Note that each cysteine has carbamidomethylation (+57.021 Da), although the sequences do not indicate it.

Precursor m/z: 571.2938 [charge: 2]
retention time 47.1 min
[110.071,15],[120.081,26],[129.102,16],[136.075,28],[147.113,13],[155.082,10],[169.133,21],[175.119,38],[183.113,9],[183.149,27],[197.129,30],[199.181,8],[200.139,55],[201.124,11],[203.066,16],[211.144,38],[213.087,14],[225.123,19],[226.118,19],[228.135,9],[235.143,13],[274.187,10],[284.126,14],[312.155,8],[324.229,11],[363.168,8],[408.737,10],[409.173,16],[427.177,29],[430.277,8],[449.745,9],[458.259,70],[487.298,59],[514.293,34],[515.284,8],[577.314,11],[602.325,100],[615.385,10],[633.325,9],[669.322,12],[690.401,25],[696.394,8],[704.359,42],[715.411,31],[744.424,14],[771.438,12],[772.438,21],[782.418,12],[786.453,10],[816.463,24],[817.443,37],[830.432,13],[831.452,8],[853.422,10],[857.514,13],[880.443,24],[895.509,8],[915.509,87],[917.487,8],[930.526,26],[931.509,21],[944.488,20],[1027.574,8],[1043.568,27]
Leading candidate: (-17.03)-QLSDLDGGVVR (almost certain)
Chemical formula: C48H80N14O18
Calculated monoisotopic mass: 1140.5775 Da
Intensity explained: 24%
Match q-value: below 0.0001
Order not shown by the fragments: Q1-L2, G8-V9
Assigned peaks: y1 at 175.119; y2 at 274.187; y4 at 430.277; y5 at 487.298; y6 at 602.325; y7 at 715.411; y8 at 830.432; b2 at 225.123; b3 at 312.155; b4-H2O at 409.173; a2 at 197.129

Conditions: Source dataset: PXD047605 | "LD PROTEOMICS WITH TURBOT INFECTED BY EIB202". Derived from Scophthalmus maximus. Recorded for this sample: material: liver lipid droplets; time: 48 hours post-injection; treatment: PBS injection (control). Proteolysis: trypsin. MS/MS on Q Exactive HF, fragmentation by HCD.